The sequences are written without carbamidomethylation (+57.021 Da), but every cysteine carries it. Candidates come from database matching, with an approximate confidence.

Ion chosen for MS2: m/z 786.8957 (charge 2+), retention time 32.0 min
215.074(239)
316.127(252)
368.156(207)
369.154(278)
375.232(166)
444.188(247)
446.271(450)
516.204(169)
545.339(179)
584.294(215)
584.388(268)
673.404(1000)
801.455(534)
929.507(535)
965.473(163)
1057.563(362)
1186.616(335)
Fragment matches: 375.232 y2, 446.271 y3, 545.339 y4, 673.404 y6, 801.455 y7, 929.507 y8, 1057.563 y9, 1186.616 y10, 516.204 b4, 369.154 b3-H2O, 316.127 internal-WE, 444.188 internal-WEQ
First choice: EAWEQQQGAVAK[Lactyl]R
Certainty: high, 90%
Mods: lactylation on K12
Molecular formula: C67H105N21O23
Monoisotopic mass: 1571.7692 Da
Error: +4.8 ppm
Share of listed intensity explained: 80%
Cleavages seen: 8 of 12
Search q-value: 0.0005
Protein: Nucleolar protein 9 (NOP9, Q86U38)
Species: Homo sapiens
Precursor neutral mass: 1571.777 Da

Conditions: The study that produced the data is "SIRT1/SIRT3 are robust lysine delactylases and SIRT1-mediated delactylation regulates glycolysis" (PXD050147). This one is from Homo sapiens. Experimental condition: strain: HepG2; material: cells; health: hepatoblastoma; genotype: wild type; extract: lysine lactylation peptide enrichment (pan anti-Kla). The protein sample was treated with trypsin for digestion. MS/MS on Q Exactive HF, fragmentation by HCD.